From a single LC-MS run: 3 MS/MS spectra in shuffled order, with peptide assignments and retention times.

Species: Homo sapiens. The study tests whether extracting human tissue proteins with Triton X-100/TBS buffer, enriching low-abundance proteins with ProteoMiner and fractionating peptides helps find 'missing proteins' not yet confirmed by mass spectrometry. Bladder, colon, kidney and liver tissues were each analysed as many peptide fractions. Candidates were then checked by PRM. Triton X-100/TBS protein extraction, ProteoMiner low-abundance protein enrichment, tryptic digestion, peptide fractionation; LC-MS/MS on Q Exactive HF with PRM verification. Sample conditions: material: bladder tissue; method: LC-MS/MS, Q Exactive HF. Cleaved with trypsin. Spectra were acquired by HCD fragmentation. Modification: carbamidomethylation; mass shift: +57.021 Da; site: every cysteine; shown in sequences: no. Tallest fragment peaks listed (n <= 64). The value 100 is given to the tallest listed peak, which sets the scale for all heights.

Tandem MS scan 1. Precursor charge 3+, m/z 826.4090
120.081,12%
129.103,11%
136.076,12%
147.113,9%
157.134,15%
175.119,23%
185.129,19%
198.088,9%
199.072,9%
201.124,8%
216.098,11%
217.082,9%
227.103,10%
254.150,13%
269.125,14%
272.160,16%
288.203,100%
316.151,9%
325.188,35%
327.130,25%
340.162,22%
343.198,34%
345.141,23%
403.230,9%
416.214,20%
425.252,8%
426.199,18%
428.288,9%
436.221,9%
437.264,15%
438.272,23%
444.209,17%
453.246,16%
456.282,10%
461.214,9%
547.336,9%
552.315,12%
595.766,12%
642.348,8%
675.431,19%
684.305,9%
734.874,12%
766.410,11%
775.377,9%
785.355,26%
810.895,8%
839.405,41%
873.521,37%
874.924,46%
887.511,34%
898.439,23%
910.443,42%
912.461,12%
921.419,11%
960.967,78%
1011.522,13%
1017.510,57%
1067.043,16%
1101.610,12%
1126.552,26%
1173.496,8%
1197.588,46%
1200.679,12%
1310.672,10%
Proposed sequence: AGSEVLTAAGAVFLPGDSCRDDLR [99%]
Identified fragments:
120.081,12% [Imm-F]
129.103,11% [?]
136.076,12% [?]
147.113,9% [?]
157.134,15% [?]
175.119,23% [y1]
185.129,19% [?]
198.088,9% [b3-18]
199.072,9% [internal-SE-18]
201.124,8% [?]
216.098,11% [b3]
217.082,9% [internal-SE]
227.103,10% [?]
254.150,13% [?]
269.125,14% [?]
272.160,16% [?]
288.203,100% [y2]
316.151,9% [internal-SEV]
325.188,35% [?]
327.130,25% [b4-18]
340.162,22% [?]
343.198,34% [?]
345.141,23% [b4]
403.230,9% [y3]
416.214,20% [a5]
425.252,8% [?]
426.199,18% [b5-18]
428.288,9% [?]
436.221,9% [?]
437.264,15% [?]
438.272,23% [?]
444.209,17% [b5]
453.246,16% [?]
456.282,10% [?]
461.214,9% [y7^2+]
547.336,9% [?]
552.315,12% [?]
595.766,12% [y10^2+]
642.348,8% [?]
675.431,19% [?]
684.305,9% [?]
734.874,12% [?]
766.410,11% [?]
775.377,9% [y13^2+]
785.355,26% [?]
810.895,8% [y14^2+]
839.405,41% [y15^2+]
873.521,37% [?]
874.924,46% [y16^2+]
887.511,34% [?]
898.439,23% [?]
910.443,42% [y17^2+]
912.461,12% [?]
921.419,11% [y7]
960.967,78% [y18^2+]
1011.522,13% [?]
1017.510,57% [y19^2+]
1067.043,16% [y20^2+]
1101.610,12% [?]
1126.552,26% [?]
1173.496,8% [y10-17]
1197.588,46% [?]
1200.679,12% [?]
1310.672,10% [?]
Retention time: 78.5 min

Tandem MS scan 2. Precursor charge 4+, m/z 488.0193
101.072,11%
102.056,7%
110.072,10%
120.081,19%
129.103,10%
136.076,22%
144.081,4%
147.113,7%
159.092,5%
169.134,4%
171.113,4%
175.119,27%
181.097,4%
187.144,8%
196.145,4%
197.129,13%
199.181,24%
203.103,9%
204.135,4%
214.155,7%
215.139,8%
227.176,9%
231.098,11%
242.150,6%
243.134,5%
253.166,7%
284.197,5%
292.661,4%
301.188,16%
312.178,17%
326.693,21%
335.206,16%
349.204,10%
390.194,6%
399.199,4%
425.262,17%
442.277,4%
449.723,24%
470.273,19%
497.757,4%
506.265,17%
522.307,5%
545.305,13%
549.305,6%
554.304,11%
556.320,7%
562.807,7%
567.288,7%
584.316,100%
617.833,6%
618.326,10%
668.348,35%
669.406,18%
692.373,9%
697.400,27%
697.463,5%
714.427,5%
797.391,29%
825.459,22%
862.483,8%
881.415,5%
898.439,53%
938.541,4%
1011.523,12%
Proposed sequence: LRAENLQLLTENELHR [99%]
Identified fragments:
101.072,11% [Imm-Q]
102.056,7% [Imm-E]
110.072,10% [Imm-H]
120.081,19% [?]
129.103,10% [?]
136.076,22% [?]
144.081,4% [?]
147.113,7% [?]
159.092,5% [?]
169.134,4% [?]
171.113,4% [?]
175.119,27% [y1]
181.097,4% [?]
187.144,8% [internal-LT-28]
196.145,4% [?]
197.129,13% [internal-LT-18]
199.181,24% [internal-LL-28]
203.103,9% [internal-TE-28]
204.135,4% [?]
214.155,7% [internal-LQ-28]
215.139,8% [internal-LT]
227.176,9% [internal-LL]
231.098,11% [internal-TE]
242.150,6% [internal-LQ]
243.134,5% [internal-EL]
253.166,7% [b2-17]
284.197,5% [?]
292.661,4% [b5^2+]
301.188,16% [?]
312.178,17% [y2]
326.693,21% [?]
335.206,16% [?]
349.204,10% [b6^2+]
390.194,6% [y6-18^2+]
399.199,4% [y6^2+]
425.262,17% [y3]
442.277,4% [a4]
449.723,24% [y7^2+]
470.273,19% [b4]
497.757,4% [y8-17^2+]
506.265,17% [y8^2+]
522.307,5% [?]
545.305,13% [?]
549.305,6% [?]
554.304,11% [y4]
556.320,7% [a5]
562.807,7% [y9^2+]
567.288,7% [b5-17]
584.316,100% [b5]
617.833,6% [y10-18^2+]
618.326,10% [y10-17^2+]
668.348,35% [y5]
669.406,18% [a6]
692.373,9% [?]
697.400,27% [b6]
697.463,5% [?]
714.427,5% [?]
797.391,29% [y6]
825.459,22% [b7]
862.483,8% [?]
881.415,5% [y7-17]
898.439,53% [y7]
938.541,4% [b8]
1011.523,12% [y8]
Retention time: 59.7 min

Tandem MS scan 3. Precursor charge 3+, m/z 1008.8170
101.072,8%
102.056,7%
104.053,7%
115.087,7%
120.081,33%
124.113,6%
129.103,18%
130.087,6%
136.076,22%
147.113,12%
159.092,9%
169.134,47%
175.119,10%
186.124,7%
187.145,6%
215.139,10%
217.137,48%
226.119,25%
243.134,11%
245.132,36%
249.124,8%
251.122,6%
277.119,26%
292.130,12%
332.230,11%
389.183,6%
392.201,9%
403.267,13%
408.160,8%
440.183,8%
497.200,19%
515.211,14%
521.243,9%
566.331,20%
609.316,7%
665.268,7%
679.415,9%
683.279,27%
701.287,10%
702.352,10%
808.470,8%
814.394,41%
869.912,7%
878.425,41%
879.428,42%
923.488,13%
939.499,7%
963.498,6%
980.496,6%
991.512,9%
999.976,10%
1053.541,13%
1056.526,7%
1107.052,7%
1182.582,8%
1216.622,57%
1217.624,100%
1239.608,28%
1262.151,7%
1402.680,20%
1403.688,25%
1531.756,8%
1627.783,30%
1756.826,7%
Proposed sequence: LMFEYQTLLEEPQYGENMEIYAGKK [99%]
Identified fragments:
101.072,8% [Imm-Q]
102.056,7% [Imm-E]
104.053,7% [Imm-M]
115.087,7% [?]
120.081,33% [Imm-F]
124.113,6% [?]
129.103,18% [y1-18]
130.087,6% [y1-17]
136.076,22% [Imm-Y]
147.113,12% [y1]
159.092,9% [?]
169.134,47% [?]
175.119,10% [?]
186.124,7% [?]
187.145,6% [?]
215.139,10% [?]
217.137,48% [a2]
226.119,25% [?]
243.134,11% [?]
245.132,36% [b2]
249.124,8% [?]
251.122,6% [?]
277.119,26% [?]
292.130,12% [internal-YAG]
332.230,11% [y3]
389.183,6% [internal-PQY]
392.201,9% [b3]
403.267,13% [y4]
408.160,8% [internal-MFE]
440.183,8% [internal-FEY]
497.200,19% [?]
515.211,14% [?]
521.243,9% [b4]
566.331,20% [y5]
609.316,7% [?]
665.268,7% [?]
679.415,9% [y6]
683.279,27% [?]
701.287,10% [?]
702.352,10% [?]
808.470,8% [?]
814.394,41% [y14^2+]
869.912,7% [y15-18^2+]
878.425,41% [y22^3+]
879.428,42% [?]
923.488,13% [?]
939.499,7% [y8]
963.498,6% [?]
980.496,6% [?]
991.512,9% [?]
999.976,10% [y17^2+]
1053.541,13% [y9]
1056.526,7% [y18^2+]
1107.052,7% [y19^2+]
1182.582,8% [y10]
1216.622,57% [?]
1217.624,100% [?]
1239.608,28% [y11]
1262.151,7% [?]
1402.680,20% [y12]
1403.688,25% [y12 isotope]
1531.756,8% [?]
1627.783,30% [y14]
1756.826,7% [y15]
Retention time: 92.9 min